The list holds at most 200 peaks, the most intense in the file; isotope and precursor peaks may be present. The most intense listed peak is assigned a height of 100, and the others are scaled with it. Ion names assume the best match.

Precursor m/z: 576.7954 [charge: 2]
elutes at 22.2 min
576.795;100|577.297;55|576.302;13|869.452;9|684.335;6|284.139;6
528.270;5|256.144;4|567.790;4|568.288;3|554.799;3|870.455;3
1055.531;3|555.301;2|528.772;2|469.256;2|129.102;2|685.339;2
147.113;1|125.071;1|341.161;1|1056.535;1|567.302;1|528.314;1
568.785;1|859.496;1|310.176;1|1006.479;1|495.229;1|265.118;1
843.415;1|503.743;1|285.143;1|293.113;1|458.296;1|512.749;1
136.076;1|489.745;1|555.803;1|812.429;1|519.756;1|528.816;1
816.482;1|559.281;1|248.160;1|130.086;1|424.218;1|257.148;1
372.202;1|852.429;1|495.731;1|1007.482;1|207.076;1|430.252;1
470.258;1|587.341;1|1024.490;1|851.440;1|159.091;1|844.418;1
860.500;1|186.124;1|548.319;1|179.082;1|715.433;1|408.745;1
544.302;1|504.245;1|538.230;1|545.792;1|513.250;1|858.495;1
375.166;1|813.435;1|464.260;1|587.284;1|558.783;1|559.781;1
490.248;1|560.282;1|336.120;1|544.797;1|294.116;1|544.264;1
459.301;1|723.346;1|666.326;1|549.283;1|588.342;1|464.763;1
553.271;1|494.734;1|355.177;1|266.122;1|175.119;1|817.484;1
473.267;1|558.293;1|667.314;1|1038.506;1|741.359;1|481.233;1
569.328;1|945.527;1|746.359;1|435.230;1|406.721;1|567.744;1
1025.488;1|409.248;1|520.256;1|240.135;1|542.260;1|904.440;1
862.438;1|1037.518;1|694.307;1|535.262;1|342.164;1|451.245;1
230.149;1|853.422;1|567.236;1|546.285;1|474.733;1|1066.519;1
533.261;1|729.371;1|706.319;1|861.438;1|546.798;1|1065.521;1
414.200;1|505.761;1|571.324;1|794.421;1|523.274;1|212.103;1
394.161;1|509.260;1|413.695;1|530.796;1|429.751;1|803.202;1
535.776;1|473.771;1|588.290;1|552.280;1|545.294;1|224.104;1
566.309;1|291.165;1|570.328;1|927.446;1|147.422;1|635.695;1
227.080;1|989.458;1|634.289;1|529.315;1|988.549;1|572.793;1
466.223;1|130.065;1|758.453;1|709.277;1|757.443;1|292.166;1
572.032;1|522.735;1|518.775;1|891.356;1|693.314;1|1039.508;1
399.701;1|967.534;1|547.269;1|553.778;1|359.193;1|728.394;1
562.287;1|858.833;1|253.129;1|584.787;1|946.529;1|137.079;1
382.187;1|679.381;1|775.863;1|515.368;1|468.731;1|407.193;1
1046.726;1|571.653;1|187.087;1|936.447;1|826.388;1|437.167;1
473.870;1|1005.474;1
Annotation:
y1+ +K 147.11
y2+ +Y 310.18
y3+ +N 424.22
y4+ +Y 587.28
y5+ +P 684.34
y6+ +K 812.43
y6++ 406.72
y7+ +G 869.45
y7++ 435.23
y8+ +W 1055.53
y8++ 528.27
b2+ +PW 284.14
b3+ +G 341.16
b4+ +K 469.26
b5+ +P 566.31
b6+ +Y 729.37
b7+ +N 843.42
b8+ +Y 1006.48
b8++ 503.74
y1-H2O+ 129.10
y1-NH3+ 130.09
y2-H2O+ 292.17
y3-NH3+ 407.19
y5-NH3+ 667.31
y7-NH3+ 852.43
y8-NH3+ 1038.51
y8-NH3++ 519.76
b4-H2O+ 451.25
b5-NH3+ 549.28
b7-NH3+ 826.39
b7-NH3++ 413.70
b8-NH3+ 989.46
b8-H2O++ 494.73
b8-NH3++ 495.23
a2+ 256.14
parent-H2O++ 567.79
parent++ 576.80
internal-GK 186.12
internal-WGK 372.20
internal-PYN 375.17
internal-PYNY 538.23
imm Y 136.08
imm W 159.09
imm Y isotope 137.08
a2+ isotope 257.15
b2+ isotope 285.14
b3+ isotope 342.16
b4+ isotope 470.26
b8-NH3++ isotope 495.73
b8++ isotope 504.25
y8-NH3++ isotope 520.26
y8++ isotope 528.77
parent-H2O++ isotope 568.29
parent-H2O++ 2nd isotope 568.79
parent++ isotope 577.30
y4+ isotope 588.29
y5+ isotope 685.34
y6+ isotope 813.44
b7+ isotope 844.42
y7+ isotope 870.46
b8+ isotope 1007.48
y8-NH3+ isotope 1039.51
y8+ isotope 1056.54
Sequence: PWGKPYNYK, firm, 99%
Mods: none
Formula: C57H77N13O13
Monoisotopic mass: 1151.5764 Da
Precursor error: -0.1 ppm
Explained intensity: 83%
Measured neutral mass: 1151.576 Da
Residues whose order the peaks leave open: none

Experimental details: Recorded for this sample: run type: standard. For these spectra the fragmentation method was HCD. Origin: chemical peptide synthesis.